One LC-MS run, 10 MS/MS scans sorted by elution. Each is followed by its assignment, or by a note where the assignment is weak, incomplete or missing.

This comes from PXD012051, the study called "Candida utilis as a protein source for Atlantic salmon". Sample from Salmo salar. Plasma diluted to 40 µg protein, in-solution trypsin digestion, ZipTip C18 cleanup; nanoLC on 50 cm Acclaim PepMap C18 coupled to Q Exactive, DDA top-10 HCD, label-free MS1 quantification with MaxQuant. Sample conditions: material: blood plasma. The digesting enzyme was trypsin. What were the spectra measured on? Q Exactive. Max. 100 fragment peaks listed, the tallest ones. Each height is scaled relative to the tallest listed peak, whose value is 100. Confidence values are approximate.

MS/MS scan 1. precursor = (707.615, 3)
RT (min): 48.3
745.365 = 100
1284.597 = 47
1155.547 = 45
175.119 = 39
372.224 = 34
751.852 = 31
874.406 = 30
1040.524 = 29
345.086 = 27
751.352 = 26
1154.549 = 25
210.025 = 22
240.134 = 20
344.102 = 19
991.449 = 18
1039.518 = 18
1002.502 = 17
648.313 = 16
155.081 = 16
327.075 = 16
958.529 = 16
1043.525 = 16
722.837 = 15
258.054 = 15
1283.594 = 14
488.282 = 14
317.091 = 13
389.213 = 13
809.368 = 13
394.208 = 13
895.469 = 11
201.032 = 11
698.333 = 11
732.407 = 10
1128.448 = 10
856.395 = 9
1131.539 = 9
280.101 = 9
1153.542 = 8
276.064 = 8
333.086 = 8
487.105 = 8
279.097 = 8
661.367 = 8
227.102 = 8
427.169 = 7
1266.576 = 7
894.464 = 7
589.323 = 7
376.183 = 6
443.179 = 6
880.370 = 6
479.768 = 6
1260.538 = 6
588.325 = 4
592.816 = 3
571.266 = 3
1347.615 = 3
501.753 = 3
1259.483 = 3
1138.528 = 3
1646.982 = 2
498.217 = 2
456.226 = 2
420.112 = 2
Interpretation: C(+39.99)GGSC(+57.02)DGPSEEKEPC(+57.02)VVDR
Confidence in the match: likely, 75%
Neutral mass: 2119.823 Da
Peak annotations: 175.119 [y1]; 201.032 [b2]; 258.054 [b3]; 317.091 [a4]; 327.075 [b4-H2O]; 333.086 [internal C(+57.02)DG]; 345.086 [b4]; 389.213 [y3]; 443.179 [internal PSEE]; 456.226 [internal PC(+57.02)VV]; 487.105 [b5-H2O]; 488.282 [y4]; 501.753 [y8^2]; 648.313 [y5]; 722.837 [y12^2]; 745.365 [y6]; 751.352 [y13^2]; 751.852 [y13^2 13C]; 856.395 [y7-H2O]; 874.406 [y7]; 880.370 [y15-NH3^2]; 1002.502 [y8]; 1131.539 [y9]; 1347.615 [y11]

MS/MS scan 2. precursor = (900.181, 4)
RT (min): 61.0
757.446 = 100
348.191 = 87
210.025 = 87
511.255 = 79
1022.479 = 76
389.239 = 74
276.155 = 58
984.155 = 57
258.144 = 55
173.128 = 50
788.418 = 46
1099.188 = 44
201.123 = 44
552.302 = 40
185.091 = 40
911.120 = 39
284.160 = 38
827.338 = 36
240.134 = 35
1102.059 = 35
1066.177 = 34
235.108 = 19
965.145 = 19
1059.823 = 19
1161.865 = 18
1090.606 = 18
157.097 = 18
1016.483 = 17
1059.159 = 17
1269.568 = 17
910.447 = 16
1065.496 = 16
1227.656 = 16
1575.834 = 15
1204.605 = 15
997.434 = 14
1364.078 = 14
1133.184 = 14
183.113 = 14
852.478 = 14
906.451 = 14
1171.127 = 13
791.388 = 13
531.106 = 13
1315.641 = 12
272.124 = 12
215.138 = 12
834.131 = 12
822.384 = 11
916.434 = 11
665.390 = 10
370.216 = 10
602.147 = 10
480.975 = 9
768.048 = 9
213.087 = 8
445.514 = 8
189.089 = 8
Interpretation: ISTTEN(+0.98)GYTC(+57.02)QHWNAQKPHNHGYIPSALLEK isolated at M+2
Confidence in the match: likely, 75%
Runners-up: ISTTENGYTC(+57.02)QHWN(+0.98)AQKPHNHGYIPSALLEK isolated at M+2 - long shot, 5%
Neutral mass: 3596.695 Da (M+2 peak)
Peak annotations for the first candidate: 173.128 [a2]; 183.113 [b2-H2O]; 201.123 [b2]; 258.144 [y2-H2O]; 276.155 [y2]; 284.160 [b3-H2O]; 370.216 [y7-H2O^2]; 389.239 [y3]; 757.446 [y7]; 788.418 [y14^2]; 852.478 [y15^2]; 910.447 [y23^3]; 1090.606 [y10]; 1102.059 [y19^2]; 1227.656 [y11]; 1575.834 [y14]

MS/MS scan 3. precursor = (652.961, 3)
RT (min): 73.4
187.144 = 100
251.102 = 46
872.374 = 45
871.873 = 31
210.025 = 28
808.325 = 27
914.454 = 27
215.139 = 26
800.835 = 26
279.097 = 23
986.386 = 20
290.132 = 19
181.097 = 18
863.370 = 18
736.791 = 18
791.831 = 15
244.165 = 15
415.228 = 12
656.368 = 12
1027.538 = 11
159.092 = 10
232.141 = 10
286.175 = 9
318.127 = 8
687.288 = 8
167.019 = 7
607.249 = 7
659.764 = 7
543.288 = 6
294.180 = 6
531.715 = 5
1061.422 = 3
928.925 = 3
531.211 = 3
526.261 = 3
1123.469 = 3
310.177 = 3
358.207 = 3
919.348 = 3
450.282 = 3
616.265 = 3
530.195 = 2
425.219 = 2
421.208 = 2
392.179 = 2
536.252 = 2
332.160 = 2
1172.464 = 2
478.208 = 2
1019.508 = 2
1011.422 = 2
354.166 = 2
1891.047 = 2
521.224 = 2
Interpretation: TLAAPYAEEYKEQMFK and a calcium ion in place of two protons (+37.947 Da), position not fixed by the fragments
Confidence in the match: toss-up, 40%
Neutral mass: 1955.861 Da
Peak annotations: 187.144 [a2]; 215.139 [b2]; 286.175 [b3]; 294.180 [y2]; 332.160 [internal APY]; 421.208 [internal EYK]; 425.219 [y3]; 536.252 [y4-NH3]; 791.831 [y12-H2O^2]; 800.835 [y12^2]; 871.873 [y14^2]; 872.374 [y14^2 13C]; 1011.422 [y7]

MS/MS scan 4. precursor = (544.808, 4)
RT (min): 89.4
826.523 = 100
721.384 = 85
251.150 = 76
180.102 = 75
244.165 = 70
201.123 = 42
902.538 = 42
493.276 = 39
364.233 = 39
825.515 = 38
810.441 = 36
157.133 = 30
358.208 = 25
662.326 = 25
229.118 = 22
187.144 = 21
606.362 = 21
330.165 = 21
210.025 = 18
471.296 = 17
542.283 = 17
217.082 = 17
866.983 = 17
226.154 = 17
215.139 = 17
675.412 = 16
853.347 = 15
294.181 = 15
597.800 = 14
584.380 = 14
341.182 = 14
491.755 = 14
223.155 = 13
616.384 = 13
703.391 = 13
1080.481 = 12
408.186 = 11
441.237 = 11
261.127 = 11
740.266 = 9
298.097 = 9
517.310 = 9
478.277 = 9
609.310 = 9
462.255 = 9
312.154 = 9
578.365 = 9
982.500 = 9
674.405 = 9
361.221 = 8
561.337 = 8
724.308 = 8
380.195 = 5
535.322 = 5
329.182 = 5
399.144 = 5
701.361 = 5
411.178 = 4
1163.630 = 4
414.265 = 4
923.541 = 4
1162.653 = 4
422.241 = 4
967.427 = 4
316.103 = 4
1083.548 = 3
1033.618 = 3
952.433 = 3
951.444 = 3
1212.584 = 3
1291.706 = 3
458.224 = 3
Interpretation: ITDLLSQLEEKNKQLQFK isolated at M+1
Confidence in the match: very likely, 90%
Neutral mass: 2175.203 Da (M+1 peak)
Peak annotations: 187.144 [a2]; 215.139 [b2]; 294.181 [y2]; 312.154 [b3-H2O]; 330.165 [b3]; 422.241 [y3]; 517.310 [y8^2]; 535.322 [y4]; 810.441 [y13^2]; 866.983 [y14^2]; 1033.618 [y8]; 1162.653 [y9]; 1291.706 [y10]

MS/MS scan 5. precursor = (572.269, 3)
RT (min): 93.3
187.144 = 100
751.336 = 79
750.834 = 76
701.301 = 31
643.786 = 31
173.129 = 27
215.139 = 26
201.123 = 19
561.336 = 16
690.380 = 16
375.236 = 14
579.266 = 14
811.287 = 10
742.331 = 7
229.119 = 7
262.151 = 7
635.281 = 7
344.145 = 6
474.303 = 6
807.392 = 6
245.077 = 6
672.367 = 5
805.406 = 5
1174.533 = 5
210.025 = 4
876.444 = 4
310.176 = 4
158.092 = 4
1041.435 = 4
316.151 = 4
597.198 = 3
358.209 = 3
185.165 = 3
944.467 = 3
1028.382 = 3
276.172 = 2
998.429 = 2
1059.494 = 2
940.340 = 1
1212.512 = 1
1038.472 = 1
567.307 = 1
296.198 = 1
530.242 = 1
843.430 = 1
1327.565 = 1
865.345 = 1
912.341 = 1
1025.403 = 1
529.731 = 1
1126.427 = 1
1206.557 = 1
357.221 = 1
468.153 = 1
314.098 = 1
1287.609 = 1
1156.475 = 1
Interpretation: TLVDEVC(+57.02)ADESVLSR with a sodium ion in place of a proton (+21.982 Da) (unlocalised)
Confidence in the match: very likely, 90%
Neutral mass: 1713.785 Da
Peak annotations: 158.092 [y1-NH3]; 173.129 [internal LS-CO]; 187.144 [a2]; 201.123 [internal LS]; 215.139 [b2]; 229.119 [internal EV]; 245.077 [internal DE]; 262.151 [y2]; 296.198 [b3-H2O]; 316.151 [internal ESV]; 344.145 [internal VDE]; 357.221 [y3-H2O]; 358.209 [y3-NH3]; 375.236 [y3]; 468.153 [internal VC(+57.02)AD(+21.98)]; 474.303 [y4]; 529.731 [y9^2]; 561.336 [y5]; 579.266 [y10^2]; 643.786 [y11^2]; 672.367 [y6-H2O]; 690.380 [y6]; 701.301 [y12^2]; 750.834 [y13^2]; 751.336 [y13^2 13C]; 1041.435 [y9-NH3]

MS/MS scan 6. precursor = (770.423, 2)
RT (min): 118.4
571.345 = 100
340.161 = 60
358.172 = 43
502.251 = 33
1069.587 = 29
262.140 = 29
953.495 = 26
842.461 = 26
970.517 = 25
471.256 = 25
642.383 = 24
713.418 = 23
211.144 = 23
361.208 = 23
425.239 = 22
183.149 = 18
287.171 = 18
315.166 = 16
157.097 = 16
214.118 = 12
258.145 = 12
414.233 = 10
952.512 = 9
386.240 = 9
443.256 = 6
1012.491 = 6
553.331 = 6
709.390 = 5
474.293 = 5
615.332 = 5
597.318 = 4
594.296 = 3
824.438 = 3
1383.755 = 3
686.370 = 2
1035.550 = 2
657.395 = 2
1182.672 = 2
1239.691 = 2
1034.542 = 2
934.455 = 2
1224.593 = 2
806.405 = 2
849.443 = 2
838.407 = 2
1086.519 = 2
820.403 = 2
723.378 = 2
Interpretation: (+43.01)-IGSGLVQEAAPLVDK
Confidence in the match: very likely, 90%
Neutral mass: 1538.831 Da
Peak annotations: 157.097 [b1]; 183.149 [internal PL-CO]; 211.144 [internal PL]; 214.118 [b2]; 258.145 [internal SGL]; 262.140 [y2]; 315.166 [internal GSGL]; 340.161 [b4-H2O]; 358.172 [b4]; 361.208 [y3]; 425.239 [internal PLVD]; 471.256 [b5]; 474.293 [y4]; 553.331 [y5-H2O]; 571.345 [y5]; 642.383 [y6]; 713.418 [y7]; 842.461 [y8]; 952.512 [y9-H2O]; 953.495 [y9-NH3]; 970.517 [y9]; 1069.587 [y10]; 1182.672 [y11]; 1239.691 [y12]; 1383.755 [y14]

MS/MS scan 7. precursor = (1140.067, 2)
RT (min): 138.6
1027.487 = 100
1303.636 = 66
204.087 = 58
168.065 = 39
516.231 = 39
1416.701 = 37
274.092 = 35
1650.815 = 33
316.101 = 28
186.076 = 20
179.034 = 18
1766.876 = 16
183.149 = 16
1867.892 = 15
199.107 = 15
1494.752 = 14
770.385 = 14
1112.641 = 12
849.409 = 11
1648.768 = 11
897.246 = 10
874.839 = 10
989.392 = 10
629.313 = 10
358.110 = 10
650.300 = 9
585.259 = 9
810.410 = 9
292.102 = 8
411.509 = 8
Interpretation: LPTTTDSFLYLGAEYMSTIR
Confidence in the match: very likely, 90%
Neutral mass: 2278.119 Da
Peak annotations: 183.149 [a2]; 516.231 [internal PTTTD]; 629.313 [b6]; 770.385 [y6]; 1027.487 [y9]; 1303.636 [y11]; 1650.815 [y14]

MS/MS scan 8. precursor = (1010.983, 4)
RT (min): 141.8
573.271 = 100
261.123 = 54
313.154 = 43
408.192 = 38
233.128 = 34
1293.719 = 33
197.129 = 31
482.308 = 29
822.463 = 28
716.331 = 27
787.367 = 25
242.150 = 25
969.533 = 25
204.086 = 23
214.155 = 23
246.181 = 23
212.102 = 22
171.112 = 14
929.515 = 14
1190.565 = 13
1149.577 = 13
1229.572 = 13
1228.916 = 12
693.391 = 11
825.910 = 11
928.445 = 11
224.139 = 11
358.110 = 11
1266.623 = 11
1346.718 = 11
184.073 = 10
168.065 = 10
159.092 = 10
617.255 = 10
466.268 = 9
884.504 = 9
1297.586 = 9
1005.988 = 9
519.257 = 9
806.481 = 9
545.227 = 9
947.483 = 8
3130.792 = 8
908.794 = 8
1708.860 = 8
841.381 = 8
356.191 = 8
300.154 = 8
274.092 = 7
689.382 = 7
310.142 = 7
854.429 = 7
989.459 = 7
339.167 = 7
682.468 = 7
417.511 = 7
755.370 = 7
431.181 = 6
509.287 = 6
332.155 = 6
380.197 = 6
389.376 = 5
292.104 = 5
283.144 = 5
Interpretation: QLNPTETGEMVDGDRLEWLFGPFEKDMTITLNDVK isolated at M+2
Confidence in the match: toss-up, 55%
Runners-up: QLN(+0.98)PTETGEMVDGDRLEWLFGPFEKDMTITLNDVK isolated at M+1 - long shot, 5%
The extra dalton could be deamidation or an isotope peak.
Neutral mass: 4039.903 Da (M+2 peak)
Peak annotations for the first candidate: 159.092 [imm. W]; 214.155 [a2]; 224.139 [b2-H2O]; 242.150 [b2]; 246.181 [y2]; 339.167 [b3-NH3]; 356.191 [b3]; 689.382 [y6]; 825.910 [y14^2]; 854.429 [y15^2]; 908.794 [y23^3]; 1005.988 [parent-H2O^4]; 1149.577 [y10]; 1266.623 [y33^3]; 1297.586 [b12-H2O]

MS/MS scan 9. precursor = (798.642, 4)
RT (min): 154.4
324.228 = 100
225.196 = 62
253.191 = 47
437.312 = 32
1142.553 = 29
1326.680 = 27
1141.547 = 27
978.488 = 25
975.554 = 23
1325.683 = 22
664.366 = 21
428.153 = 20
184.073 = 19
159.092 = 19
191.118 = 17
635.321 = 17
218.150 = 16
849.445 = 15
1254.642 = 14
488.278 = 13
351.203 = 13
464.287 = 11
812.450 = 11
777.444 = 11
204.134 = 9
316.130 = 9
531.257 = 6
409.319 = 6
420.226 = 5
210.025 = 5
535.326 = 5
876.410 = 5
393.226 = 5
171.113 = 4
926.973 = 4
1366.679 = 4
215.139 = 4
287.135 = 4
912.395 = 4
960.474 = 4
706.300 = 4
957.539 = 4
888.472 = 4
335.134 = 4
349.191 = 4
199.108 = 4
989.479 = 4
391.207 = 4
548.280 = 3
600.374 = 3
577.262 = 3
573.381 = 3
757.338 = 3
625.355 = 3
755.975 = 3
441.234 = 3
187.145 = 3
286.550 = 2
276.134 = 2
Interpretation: AFGYNMDIWEIGIEGKDFEPTIEALFGK isolated at M+1
Confidence in the match: very likely, 90%
Neutral mass: 3190.539 Da (M+1 peak)
Peak annotations: 159.092 [imm. W]; 191.118 [a2]; 204.134 [y2]; 276.134 [b3]; 335.134 [internal GYN]; 351.203 [y3]; 441.234 [internal EPTI]; 464.287 [y4]; 488.278 [y9^2]; 535.326 [y5]; 625.355 [internal PTIEAL]; 664.366 [y6]; 777.444 [y7]; 888.472 [y16-H2O^2]; 912.395 [b8]; 957.539 [y9-H2O]; 975.554 [y9]; 1366.679 [y12]

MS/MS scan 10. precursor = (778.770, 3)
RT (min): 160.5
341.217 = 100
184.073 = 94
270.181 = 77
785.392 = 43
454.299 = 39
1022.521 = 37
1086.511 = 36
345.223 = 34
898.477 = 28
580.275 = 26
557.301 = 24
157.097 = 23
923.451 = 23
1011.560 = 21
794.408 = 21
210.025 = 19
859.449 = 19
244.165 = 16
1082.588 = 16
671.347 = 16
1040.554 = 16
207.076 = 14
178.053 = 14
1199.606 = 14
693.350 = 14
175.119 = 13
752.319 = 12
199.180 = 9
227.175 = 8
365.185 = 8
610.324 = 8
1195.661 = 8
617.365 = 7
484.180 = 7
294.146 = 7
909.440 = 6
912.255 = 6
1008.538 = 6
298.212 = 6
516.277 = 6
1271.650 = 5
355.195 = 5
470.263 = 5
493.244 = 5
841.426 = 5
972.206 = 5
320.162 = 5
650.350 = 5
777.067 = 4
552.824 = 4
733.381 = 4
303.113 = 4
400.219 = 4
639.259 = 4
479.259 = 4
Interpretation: LTINGEILGEVLAILNNPDGLR
Confidence in the match: very likely, 90%
Neutral mass: 2333.288 Da
Peak annotations: 175.119 [y1]; 298.212 [internal LAI]; 341.217 [internal ILN]; 345.223 [y3]; 557.301 [y5]; 610.324 [b6-H2O]; 671.347 [y6]; 785.392 [y7]; 898.477 [y8]; 1011.560 [y9]; 1040.554 [b10]; 1082.588 [y10]; 1195.661 [y11]